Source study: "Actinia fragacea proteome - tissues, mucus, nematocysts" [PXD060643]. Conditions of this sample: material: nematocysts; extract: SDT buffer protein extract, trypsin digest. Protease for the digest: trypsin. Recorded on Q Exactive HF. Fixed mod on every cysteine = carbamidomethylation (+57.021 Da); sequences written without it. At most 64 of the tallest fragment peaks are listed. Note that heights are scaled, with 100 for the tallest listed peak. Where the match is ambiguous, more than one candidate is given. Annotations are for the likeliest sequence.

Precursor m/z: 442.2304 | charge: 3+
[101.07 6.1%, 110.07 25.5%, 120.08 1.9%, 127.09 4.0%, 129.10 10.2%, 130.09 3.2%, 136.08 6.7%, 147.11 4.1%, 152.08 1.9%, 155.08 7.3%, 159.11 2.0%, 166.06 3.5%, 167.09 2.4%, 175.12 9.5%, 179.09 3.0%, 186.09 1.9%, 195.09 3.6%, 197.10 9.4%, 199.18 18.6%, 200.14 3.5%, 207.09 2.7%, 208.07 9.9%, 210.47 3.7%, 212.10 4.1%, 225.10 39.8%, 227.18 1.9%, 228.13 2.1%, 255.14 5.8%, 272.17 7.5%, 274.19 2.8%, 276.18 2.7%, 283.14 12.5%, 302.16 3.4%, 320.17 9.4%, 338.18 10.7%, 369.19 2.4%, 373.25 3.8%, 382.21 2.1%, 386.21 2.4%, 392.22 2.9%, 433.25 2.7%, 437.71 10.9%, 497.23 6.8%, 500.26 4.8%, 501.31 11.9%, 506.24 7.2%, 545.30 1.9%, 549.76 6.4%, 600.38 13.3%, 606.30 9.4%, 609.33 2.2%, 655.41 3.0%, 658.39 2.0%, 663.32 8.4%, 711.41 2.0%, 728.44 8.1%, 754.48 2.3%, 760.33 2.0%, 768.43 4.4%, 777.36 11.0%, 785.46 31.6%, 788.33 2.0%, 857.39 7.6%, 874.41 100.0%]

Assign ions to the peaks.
[(175.12, "y1"), (272.17, "y2"), (386.21, "y3"), (500.26, "y4"), (663.32, "y5"), (777.36, "y6"), (874.41, "y7"), (437.71, "y7++"), (506.24, "y8++"), (549.76, "y9++"), (606.30, "y10++"), (227.18, "b2"), (255.14, "y2-NH3"), (369.19, "y3-NH3"), (760.33, "y6-NH3"), (857.39, "y7-NH3"), (433.25, "b4-H2O"), (199.18, "a2"), (197.10, "int(SH-CO)"), (207.09, "int(SH-H2O)"), (212.10, "int(PN)"), (225.10, "int(SH)"), (320.17, "int(ISH-H2O)"), (338.18, "int(ISH)"), (110.07, "imm. H"), (136.08, "imm. Y")]

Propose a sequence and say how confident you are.
IISHPNYNNPR (0.99)

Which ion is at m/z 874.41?
The peak at m/z 874.41 belongs to y7, i.e. the last 7 residues (PNYNNPR), charge 1+.

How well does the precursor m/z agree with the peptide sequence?
By calculation the m/z is 442.2301, which means an error of +0.7 ppm.

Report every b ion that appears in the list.
b2.